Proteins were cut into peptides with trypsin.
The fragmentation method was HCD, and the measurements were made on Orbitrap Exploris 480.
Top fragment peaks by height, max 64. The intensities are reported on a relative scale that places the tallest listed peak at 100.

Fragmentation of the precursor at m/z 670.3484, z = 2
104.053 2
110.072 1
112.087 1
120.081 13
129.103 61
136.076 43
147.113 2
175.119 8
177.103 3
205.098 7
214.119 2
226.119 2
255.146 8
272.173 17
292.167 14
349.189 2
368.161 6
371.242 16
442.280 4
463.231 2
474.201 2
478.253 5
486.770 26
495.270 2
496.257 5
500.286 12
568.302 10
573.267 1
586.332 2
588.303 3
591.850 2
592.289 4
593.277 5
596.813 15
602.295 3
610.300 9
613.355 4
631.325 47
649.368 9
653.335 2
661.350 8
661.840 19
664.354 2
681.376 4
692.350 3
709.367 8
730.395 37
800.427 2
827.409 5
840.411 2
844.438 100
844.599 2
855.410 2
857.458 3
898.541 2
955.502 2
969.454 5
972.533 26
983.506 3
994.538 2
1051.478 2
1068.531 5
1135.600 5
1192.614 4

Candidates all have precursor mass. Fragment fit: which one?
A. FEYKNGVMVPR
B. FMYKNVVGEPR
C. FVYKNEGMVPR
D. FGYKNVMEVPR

The answer is FGYKNVMEVPR, option D. Matched b and y fragment ions: 7 for A, 5 for B, 7 for C and 21 for D.

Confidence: high, 99%
Annotated peaks:
- y7, 844.438
- y5, 631.325
- imm Y, 136.076
- y6, 730.395
- y8, 972.533
- y8++, 486.770
- precursor-NH3++, 661.840
- y2, 272.173
- y3, 371.242
- y10++, 596.813
- internal YK, 292.167
- imm F, 120.081
- y4, 500.286
- y9++, 568.302
- b5, 610.300
- y2-NH3, 255.146
- b6, 709.367
- y1, 175.119
- b2, 205.098
- b3, 368.161
- b5-NH3, 593.277
- b8, 969.454
- b4, 496.257
- y9, 1135.600
- y7-NH3, 827.409
- b9, 1068.531
- b5-H2O, 592.289
- y10, 1192.614
- a6, 681.376
- y10-NH3++, 588.303
- b6-NH3, 692.350
- a2, 177.103
- b7, 840.411
- internal NVME, 474.201
- imm M, 104.053
- internal GYK, 349.189
- y8-NH3, 955.502
- internal GYKN, 463.231
- internal NV, 214.119
- imm R-NH3, 112.087